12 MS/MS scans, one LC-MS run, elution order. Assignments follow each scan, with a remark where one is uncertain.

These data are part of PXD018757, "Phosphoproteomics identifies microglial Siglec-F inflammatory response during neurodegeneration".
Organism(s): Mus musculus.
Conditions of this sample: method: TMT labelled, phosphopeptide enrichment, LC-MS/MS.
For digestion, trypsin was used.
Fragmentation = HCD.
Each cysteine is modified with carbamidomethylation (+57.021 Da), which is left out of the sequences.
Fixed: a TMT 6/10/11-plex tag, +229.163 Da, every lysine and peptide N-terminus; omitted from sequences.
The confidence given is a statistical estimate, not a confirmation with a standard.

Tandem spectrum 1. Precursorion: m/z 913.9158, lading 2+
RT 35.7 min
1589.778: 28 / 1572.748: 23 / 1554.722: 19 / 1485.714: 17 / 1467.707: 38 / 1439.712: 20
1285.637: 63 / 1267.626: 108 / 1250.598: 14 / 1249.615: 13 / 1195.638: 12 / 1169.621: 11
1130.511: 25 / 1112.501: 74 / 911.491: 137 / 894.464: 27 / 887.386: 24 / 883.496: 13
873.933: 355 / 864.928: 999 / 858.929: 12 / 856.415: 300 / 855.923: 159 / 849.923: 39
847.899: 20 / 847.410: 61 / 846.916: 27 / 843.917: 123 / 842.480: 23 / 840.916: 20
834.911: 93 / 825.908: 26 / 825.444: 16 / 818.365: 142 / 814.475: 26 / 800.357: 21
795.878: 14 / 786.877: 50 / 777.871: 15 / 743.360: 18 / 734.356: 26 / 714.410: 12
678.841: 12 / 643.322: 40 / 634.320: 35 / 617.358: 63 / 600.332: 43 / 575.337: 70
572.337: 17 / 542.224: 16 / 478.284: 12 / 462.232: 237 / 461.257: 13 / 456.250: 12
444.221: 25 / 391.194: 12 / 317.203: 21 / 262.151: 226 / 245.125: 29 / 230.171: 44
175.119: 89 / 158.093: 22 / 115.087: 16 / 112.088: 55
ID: SGSRPQS[+79.9663]PSGDAESR
Estimated confidence: confident
Elemental formula: C66[13C]4H117N23[15N]O31P | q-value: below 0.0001 | Source protein: Kelch repeat and BTB domain-containing protein 11 (Kbtbd11, Q8BNW9)
Ion assignments: y1+ = 175.119, y2+ = 262.151, y3+ = 391.194, y4+ = 462.232, y8+ = 818.365, b1+ = 317.203, b3+ = 461.257, b4+ = 617.358, b5+ = 714.410, y1-NH3+ = 158.093, y2-NH3+ = 245.125, y4-H2O+ = 444.221, y8-H2O+ = 800.357, y9-H3PO4+ = 887.386, y11-H3PO4+ = 1112.501, b4-NH3+ = 600.332, b6-NH3+ = 825.444, b7-H3PO4+ = 911.491, b7-H3PO4++ = 456.250, b11-H3PO4+ = 1267.626, b11-H3PO4++ = 634.320, b13-H3PO4+ = 1467.707, b13-H3PO4++ = 734.356, b14-H3PO4++ = 777.871, p-H3PO4++ = 864.928, imm R-NH3 = 112.088, intact tag = 230.171

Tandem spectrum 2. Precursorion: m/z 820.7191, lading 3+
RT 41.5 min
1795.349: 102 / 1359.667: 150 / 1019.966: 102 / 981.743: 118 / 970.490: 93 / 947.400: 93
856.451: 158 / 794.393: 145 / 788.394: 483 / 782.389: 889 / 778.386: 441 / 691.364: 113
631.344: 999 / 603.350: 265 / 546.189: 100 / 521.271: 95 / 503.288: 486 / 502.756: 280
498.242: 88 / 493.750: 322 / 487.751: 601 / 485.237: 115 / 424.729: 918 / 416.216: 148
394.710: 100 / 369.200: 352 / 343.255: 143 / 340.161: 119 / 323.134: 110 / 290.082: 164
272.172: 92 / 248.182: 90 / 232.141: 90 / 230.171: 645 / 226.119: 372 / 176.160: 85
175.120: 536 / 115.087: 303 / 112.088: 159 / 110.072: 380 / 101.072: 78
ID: LCQPQNATTDSS[+79.9663]PPREHGR
Estimated confidence: probable
Other contenders: LCQPQNATTDS[+79.9663]SPPREHGR - unlikely
The fragments leave the site open.
Elemental formula: C94[13C]4H160N32[15N]O37PS | Source protein: RNA polymerase II elongation factor ELL (Ell, O08856)
Ion assignments under the best match: y1+ = 175.120, y2+ = 232.141, y3+ = 369.200, y4+ = 498.242, y7++ = 424.729, b1+ = 343.255, b2+ = 503.288, b3+ = 631.344, b5+ = 856.451, b6+ = 970.490, y7-NH3++ = 416.216, y9-H3PO4++ = 502.756, a3+ = 603.350, internal QP = 226.119, internal PQN = 340.161, imm Q = 101.072, imm H = 110.072, imm R-NH3 = 112.088, intact tag = 230.171

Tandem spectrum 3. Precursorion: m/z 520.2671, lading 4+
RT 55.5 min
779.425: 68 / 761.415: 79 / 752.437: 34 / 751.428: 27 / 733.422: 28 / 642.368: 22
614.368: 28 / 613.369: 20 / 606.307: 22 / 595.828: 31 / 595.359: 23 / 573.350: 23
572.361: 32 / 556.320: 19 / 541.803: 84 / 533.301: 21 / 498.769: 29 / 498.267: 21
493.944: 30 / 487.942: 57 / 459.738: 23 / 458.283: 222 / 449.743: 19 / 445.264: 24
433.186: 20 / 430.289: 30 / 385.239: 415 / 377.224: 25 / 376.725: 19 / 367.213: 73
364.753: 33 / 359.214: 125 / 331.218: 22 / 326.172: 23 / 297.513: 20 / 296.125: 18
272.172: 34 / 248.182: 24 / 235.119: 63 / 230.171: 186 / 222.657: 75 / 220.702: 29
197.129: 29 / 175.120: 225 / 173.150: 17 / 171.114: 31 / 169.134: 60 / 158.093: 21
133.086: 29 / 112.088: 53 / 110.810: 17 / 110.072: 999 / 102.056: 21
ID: EVPS[+79.9663]HHPTDPVELRR
Estimated confidence: likely
Other contenders: EVPSHHPT[+79.9663]DPVELRR - unlikely
The fragments leave the site open.
Source protein: Receptor-type tyrosine-protein phosphatase delta (Ptprd, Q64487)
Ion assignments under the best match: y1+ = 175.120, y2+ = 331.218, y3++ = 222.657, y4+ = 573.350, y6++ = 385.239, y9++ = 541.803, b1+ = 359.214, b2+ = 458.283, y1-NH3+ = 158.093, y4-NH3+ = 556.320, y6-NH3+ = 752.437, y6-NH3++ = 376.725, b5-H3PO4+ = 761.415, b6-H3PO4++ = 449.743, b7-H3PO4++ = 498.267, b9-H3PO4++ = 606.307, a2+ = 430.289, internal VP-CO = 169.134, internal VP = 197.129, internal HP = 235.119, internal PVE = 326.172, internal PVELR = 595.359, imm E = 102.056, imm H = 110.072, imm R-NH3 = 112.088, intact tag = 230.171

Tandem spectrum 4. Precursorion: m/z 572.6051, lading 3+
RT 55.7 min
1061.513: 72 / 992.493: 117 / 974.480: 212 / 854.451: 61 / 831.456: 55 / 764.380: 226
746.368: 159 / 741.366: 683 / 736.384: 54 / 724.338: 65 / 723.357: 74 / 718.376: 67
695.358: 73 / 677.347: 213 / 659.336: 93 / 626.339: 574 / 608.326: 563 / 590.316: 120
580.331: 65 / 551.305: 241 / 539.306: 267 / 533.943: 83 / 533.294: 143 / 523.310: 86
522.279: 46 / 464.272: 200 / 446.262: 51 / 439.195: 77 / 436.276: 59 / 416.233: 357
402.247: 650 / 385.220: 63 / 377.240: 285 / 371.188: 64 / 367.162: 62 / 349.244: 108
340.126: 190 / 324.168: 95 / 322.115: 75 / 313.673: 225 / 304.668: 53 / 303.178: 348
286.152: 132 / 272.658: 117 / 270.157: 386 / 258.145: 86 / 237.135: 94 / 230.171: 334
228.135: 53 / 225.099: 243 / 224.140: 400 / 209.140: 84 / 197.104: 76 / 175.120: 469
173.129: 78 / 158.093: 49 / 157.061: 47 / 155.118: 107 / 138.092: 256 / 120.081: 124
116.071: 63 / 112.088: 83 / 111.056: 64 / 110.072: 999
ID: FSSGSS[+79.9663]IDSHVQR
Estimated confidence: probable
Elemental formula: C66[13C]4H112N20[15N]O27P | Source protein: Small G protein signaling modulator 2 (Sgsm2, Q80U12)
Ion assignments: y1+ = 175.120, y2+ = 303.178, y3+ = 402.247, y4+ = 539.306, y4++ = 270.157, y5+ = 626.339, y5++ = 313.673, y6+ = 741.366, y6++ = 371.188, y7+ = 854.451, b1+ = 377.240, b2+ = 464.272, b3+ = 551.305, b4+ = 608.326, b5+ = 695.358, y1-NH3+ = 158.093, y2-NH3+ = 286.152, y3-NH3+ = 385.220, y4-NH3+ = 522.279, y5-H2O++ = 304.668, y6-H2O+ = 723.357, y6-NH3+ = 724.338, b2-H2O+ = 446.262, b3-H2O+ = 533.294, b4-H2O+ = 590.316, b5-H2O+ = 677.347, b6-H3PO4+ = 764.380, b8-H3PO4+ = 992.493, a1+ = 349.244, a2+ = 436.276, a3+ = 523.310, a4+ = 580.331, internal SH-CO = 197.104, internal HV-CO = 209.140, internal SH = 225.099, internal VQ = 228.135, internal HV = 237.135, internal DSH-H2O = 322.115, internal SHV = 324.168, internal DSH = 340.126, internal DSHV = 439.195, imm H = 110.072, imm R-NH3 = 112.088, imm F = 120.081, intact tag = 230.171

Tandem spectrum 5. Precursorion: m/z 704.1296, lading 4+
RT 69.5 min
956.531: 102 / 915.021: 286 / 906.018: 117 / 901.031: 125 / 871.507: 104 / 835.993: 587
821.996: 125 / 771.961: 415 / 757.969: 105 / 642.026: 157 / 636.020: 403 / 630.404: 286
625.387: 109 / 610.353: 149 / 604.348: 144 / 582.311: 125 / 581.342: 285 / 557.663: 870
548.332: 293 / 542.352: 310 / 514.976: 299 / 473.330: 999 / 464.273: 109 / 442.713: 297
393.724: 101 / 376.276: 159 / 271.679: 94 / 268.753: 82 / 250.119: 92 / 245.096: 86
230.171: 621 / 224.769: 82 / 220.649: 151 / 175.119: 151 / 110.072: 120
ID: GKEKEPGEQASTPM[+15.9949]S[+79.9663]PK
Estimated confidence: confident
Elemental formula: C107[13C]16H206N25[15N]4O40PS | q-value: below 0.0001 | Source protein: Huntingtin (Htt, P42859)
Ion assignments: y1+ = 376.276, y2+ = 473.330, y5++ = 442.713, b5++ = 630.404, b8++ = 771.961, b8+++ = 514.976, b9++ = 835.993, b9+++ = 557.663, b10++ = 871.507, b10+++ = 581.342, b11++ = 915.021, b11+++ = 610.353, y3-H3PO4+ = 542.352, y3-H3PO4++ = 271.679, y5-H3PO4++ = 393.724, b11-H2O++ = 906.018, internal PM[+15.9949] = 245.096, intact tag = 230.171

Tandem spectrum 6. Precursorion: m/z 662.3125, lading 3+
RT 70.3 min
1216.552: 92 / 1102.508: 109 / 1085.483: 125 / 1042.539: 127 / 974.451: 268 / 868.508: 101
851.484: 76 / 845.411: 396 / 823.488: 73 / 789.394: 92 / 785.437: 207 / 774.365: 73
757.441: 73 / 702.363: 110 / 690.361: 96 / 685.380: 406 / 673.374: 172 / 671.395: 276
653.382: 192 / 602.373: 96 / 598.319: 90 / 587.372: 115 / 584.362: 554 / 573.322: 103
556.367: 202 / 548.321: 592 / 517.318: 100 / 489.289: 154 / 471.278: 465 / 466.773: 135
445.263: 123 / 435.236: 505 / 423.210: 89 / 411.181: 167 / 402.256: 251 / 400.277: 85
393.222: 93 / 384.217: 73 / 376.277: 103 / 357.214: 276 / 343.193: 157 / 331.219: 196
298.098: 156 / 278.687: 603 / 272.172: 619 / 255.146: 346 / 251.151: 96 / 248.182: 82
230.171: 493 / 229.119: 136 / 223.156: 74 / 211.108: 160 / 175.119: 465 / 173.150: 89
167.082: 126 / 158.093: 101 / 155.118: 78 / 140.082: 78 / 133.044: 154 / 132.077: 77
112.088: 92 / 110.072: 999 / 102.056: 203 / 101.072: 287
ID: TASLS[+79.9663]NQECHLYPR
Estimated confidence: confident
Elemental formula: C78[13C]4H131N23[15N]O29PS | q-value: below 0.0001 | Source protein: SNRPN upstream reading frame protein (Snurf, Q9WU12)
Ion assignments: y1+ = 175.119, y2+ = 272.172, y3+ = 435.236, y4+ = 548.321, y5+ = 685.380, y5++ = 343.193, y6+ = 845.411, y6++ = 423.210, y7+ = 974.451, y8+ = 1102.508, y9+ = 1216.552, b1+ = 331.219, b2+ = 402.256, b3+ = 489.289, b4+ = 602.373, y1-NH3+ = 158.093, y2-NH3+ = 255.146, y8-NH3+ = 1085.483, b3-H2O+ = 471.278, b4-H2O+ = 584.362, b5-H3PO4+ = 671.395, b6-H3PO4+ = 785.437, b8-H3PO4+ = 1042.539, internal HL-CO = 223.156, internal HL = 251.151, internal CH = 298.098, internal CHL = 411.181, imm Q = 101.072, imm E = 102.056, imm H = 110.072, imm R-NH3 = 112.088, imm C(cam) = 133.044, intact tag = 230.171

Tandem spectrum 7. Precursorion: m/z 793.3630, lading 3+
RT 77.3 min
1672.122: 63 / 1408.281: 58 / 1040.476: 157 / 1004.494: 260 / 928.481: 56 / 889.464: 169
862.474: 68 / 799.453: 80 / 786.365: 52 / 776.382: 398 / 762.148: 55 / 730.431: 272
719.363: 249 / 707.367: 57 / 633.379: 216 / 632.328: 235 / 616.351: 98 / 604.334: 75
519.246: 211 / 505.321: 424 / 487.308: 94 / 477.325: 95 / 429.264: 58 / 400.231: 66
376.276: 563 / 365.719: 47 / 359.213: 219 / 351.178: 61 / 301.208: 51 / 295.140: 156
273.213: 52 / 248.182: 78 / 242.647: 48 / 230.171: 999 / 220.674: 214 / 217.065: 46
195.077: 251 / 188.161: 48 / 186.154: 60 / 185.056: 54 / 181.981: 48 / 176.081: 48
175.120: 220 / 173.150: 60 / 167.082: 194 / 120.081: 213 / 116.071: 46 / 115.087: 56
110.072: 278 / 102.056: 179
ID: ECLSGLDSNEM[+15.9949]S[+79.9663]PQEK
Estimated confidence: confident
Elemental formula: C88[13C]8H159N22[15N]2O39PS2 | Source protein: HEAT repeat-containing protein 3 (Heatr3, Q8BQM4)
Ion assignments: y1+ = 376.276, y2+ = 505.321, y3+ = 633.379, y4+ = 730.431, y4++ = 365.719, b1+ = 359.213, b2+ = 519.246, b3+ = 632.328, b4+ = 719.363, b5+ = 776.382, b6+ = 889.464, b7+ = 1004.494, y2-H2O+ = 487.308, y3-NH3+ = 616.351, y5-H3PO4+ = 799.453, y5-H3PO4++ = 400.231, a3+ = 604.334, imm E = 102.056, intact tag = 230.171

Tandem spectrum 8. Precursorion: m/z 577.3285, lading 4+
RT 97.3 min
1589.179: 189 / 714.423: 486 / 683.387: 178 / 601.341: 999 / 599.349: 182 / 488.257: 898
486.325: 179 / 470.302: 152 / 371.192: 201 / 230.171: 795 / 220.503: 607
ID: EEIIIQKEVS[+79.9663]PEVVR
Estimated confidence: probable
Elemental formula: C94[13C]8H175N22[15N]2O33P | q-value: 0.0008 | Source protein: Zinc finger CCCH domain-containing protein 13 (Zc3h13, E9Q784)
Ion assignments: y5+ = 599.349, b2+ = 488.257, b3+ = 601.341, b4+ = 714.423, internal QK = 486.325, intact tag = 230.171

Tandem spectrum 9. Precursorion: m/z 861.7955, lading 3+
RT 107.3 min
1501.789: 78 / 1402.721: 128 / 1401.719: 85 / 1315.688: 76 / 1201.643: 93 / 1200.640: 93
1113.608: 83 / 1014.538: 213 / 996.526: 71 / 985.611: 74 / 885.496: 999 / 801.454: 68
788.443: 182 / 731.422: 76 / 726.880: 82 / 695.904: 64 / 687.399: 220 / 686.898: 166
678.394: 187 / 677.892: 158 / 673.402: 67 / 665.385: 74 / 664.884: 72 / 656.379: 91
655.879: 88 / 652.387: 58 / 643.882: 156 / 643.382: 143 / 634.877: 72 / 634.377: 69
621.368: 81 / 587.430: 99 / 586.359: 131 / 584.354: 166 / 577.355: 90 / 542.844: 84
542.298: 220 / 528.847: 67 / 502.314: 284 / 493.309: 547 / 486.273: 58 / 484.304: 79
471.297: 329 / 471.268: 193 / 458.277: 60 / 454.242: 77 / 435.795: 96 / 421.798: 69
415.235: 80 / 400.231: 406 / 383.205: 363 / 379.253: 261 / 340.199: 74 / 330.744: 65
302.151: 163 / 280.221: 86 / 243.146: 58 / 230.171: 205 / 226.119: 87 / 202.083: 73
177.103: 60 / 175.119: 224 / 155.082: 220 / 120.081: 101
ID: KTS[+79.9663]LDVSNSVEPGFLAPGAR
Estimated confidence: likely
Other contenders: KT[+79.9663]SLDVSNSVEPGFLAPGAR - unlikely
The fragments leave the site open.
Source protein: Neuron navigator 1 (Nav1, Q8CH77)
Ion assignments under the best match: y1+ = 175.119, y4+ = 400.231, y5+ = 471.268, y6+ = 584.354, y7+ = 731.422, y8+ = 788.443, y9+ = 885.496, y10+ = 1014.538, y11+ = 1113.608, y12+ = 1200.640, y14+ = 1401.719, b1+ = 587.430, b5++ = 542.298, y4-NH3+ = 383.205, y5-NH3+ = 454.242, y10-H2O+ = 996.526, b3-H3PO4++ = 379.253, b4-H3PO4++ = 435.795, b5-H3PO4+ = 985.611, b5-H3PO4++ = 493.309, b6-H3PO4++ = 542.844, b7-H3PO4++ = 586.359, b8-H3PO4++ = 643.382, b9-H3PO4++ = 686.898, b9-H2O++ = 726.880, internal PG = 155.082, internal SN = 202.083, internal APG = 226.119, internal PGF = 302.151, internal PGFL = 415.235, internal PGFLA = 486.273, imm F = 120.081, intact tag = 230.171, b8-H3PO4++ M+1 = 643.882, b9-H3PO4++ M+1 = 687.399, y12+ M+1 = 1201.643, y14+ M+1 = 1402.721

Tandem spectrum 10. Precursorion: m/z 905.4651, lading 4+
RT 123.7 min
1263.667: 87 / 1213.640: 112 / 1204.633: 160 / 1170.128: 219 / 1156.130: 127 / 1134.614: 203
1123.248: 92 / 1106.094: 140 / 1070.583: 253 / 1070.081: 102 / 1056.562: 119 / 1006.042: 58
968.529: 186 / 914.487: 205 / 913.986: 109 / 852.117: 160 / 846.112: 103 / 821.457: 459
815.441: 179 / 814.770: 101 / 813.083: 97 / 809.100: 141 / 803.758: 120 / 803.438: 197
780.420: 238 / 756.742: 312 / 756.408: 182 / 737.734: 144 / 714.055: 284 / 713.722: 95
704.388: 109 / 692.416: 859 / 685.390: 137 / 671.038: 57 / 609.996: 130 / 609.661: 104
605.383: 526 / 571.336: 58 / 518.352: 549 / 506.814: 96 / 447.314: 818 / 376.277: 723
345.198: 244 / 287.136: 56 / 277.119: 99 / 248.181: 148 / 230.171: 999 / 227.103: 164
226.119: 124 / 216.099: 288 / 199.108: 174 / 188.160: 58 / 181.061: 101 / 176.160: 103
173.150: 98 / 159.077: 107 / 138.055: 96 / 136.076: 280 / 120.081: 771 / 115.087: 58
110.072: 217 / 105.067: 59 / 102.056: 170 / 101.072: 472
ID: DQKLS[+79.9663]ELDDRADALQAGASQFESSAAK
Estimated confidence: confident
Elemental formula: C142[13C]12H252N38[15N]3O56P | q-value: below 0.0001 | Source protein: Vesicle-associated membrane protein 1 (Vamp1, Q62442)
Ion assignments: y1+ = 376.277, y2+ = 447.314, y3+ = 518.352, y4+ = 605.383, y5+ = 692.416, y6+ = 821.457, y7+ = 968.529, b1+ = 345.198, b5-H3PO4++ = 506.814, b6-H3PO4++ = 571.336, b8-H3PO4++ = 685.390, b12-H3PO4++ = 913.986, b14-H3PO4++ = 1006.042, b15-H3PO4++ = 1070.081, internal AS = 159.077, internal SQ = 216.099, internal FE = 277.119, internal ASQ = 287.136, imm Q = 101.072, imm E = 102.056, imm F = 120.081, intact tag = 230.171, b12-H3PO4++ M+1 = 914.487, b15-H3PO4++ M+1 = 1070.583

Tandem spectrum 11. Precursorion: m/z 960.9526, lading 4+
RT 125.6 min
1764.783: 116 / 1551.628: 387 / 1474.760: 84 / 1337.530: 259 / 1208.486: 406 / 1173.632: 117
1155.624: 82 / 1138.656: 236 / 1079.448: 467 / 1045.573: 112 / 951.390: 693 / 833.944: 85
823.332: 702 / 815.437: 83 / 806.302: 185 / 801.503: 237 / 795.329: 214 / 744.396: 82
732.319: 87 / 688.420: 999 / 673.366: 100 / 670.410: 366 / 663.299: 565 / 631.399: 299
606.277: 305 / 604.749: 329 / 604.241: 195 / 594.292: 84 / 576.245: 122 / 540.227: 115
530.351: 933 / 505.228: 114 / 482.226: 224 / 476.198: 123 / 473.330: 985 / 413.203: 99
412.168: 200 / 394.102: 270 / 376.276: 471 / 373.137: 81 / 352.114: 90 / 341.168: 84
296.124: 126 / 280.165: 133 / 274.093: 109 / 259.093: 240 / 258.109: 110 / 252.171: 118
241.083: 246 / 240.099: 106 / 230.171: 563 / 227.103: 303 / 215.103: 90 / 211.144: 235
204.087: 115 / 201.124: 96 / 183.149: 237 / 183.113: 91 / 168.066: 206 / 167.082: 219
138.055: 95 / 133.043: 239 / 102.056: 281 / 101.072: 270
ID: DCTGCQQEEVDVLPES[+79.9663]PLSDVGAEDIGTGPK
Estimated confidence: probable
Other contenders: DCTGCQQEEVDVLPESPLS[+79.9663]DVGAEDIGTGPK - unlikely
The fragments leave the site open.
Elemental formula: C151[13C]8H257N38[15N]2O63PS2 | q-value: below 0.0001 | Source protein: Poly(ADP-ribose) glycohydrolase (Parg, O88622)
Ion assignments under the best match: y1+ = 376.276, y2+ = 473.330, y3+ = 530.351, y4+ = 631.399, y5+ = 688.420, y6+ = 801.503, y8+ = 1045.573, y10+ = 1173.632, y13+ = 1474.760, b2+ = 505.228, b3+ = 606.277, b4+ = 663.299, b5+ = 823.332, b6+ = 951.390, b7+ = 1079.448, b8+ = 1208.486, b9+ = 1337.530, b11+ = 1551.628, y5-H2O+ = 670.410, y10-H2O+ = 1155.624, y15-H2O++ = 833.944, a5+ = 795.329, internal LS-H2O = 183.113, internal LP-CO = 183.149, internal LS = 201.124, internal LP = 211.144, internal VD = 215.103, internal PE = 227.103, internal QE-H2O = 240.099, internal EE-H2O = 241.083, internal QE = 258.109, internal EE = 259.093, internal GAED = 373.137, internal PES[+79.9663] = 394.102, internal PLSD = 413.203, internal PES[+79.9663]PL = 604.241, imm Q = 101.072, imm E = 102.056, imm C(cam) = 133.043, intact tag = 230.171

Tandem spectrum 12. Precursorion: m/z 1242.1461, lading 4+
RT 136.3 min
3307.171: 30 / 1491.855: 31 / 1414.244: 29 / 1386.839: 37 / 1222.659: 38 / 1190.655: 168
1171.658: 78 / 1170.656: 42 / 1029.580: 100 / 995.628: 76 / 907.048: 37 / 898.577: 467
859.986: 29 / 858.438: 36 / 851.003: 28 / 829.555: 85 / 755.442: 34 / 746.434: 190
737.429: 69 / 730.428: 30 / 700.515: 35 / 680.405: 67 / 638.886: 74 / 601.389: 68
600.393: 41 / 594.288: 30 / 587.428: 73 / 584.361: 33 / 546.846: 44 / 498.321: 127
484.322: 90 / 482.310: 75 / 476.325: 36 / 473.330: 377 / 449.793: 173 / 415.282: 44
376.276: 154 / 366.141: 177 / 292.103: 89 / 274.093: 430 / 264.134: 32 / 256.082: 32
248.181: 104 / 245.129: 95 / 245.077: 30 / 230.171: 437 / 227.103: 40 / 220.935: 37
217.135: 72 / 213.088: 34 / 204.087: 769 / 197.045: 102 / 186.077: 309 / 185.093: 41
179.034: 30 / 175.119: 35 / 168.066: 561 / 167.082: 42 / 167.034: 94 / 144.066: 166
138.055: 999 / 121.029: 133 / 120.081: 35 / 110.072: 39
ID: KLES[+79.9663]PPPSTNPFLEDETTPEM[+15.9949]EELALEKGELEQPK
Estimated confidence: probable
Elemental formula: C205[13C]16H355N44[15N]4O75PS | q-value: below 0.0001 | Source protein: Vacuolar protein sorting-associated protein 53 homolog (Vps53, Q8CCB4)
Ion assignments: y1+ = 376.276, y2+ = 473.330, y3+ = 601.389, y4+ = 730.428, y7+ = 1029.580, y8+ = 1386.839, y12++ = 907.048, y17++ = 1222.659, b1+ = 587.428, b2+ = 700.515, b3+ = 829.555, b3++ = 415.282, b6+ = 1190.655, y3-NH3+ = 584.361, b4-H3PO4+ = 898.577, b4-H3PO4++ = 449.793, b5-H3PO4+ = 995.628, b5-H3PO4++ = 498.321, b6-H3PO4++ = 546.846, b8-H3PO4++ = 638.886, b10-H3PO4+ = 1491.855, b10-H3PO4++ = 746.434, internal PPPSTN = 594.288, internal LEK = 600.393, imm F = 120.081, intact tag = 230.171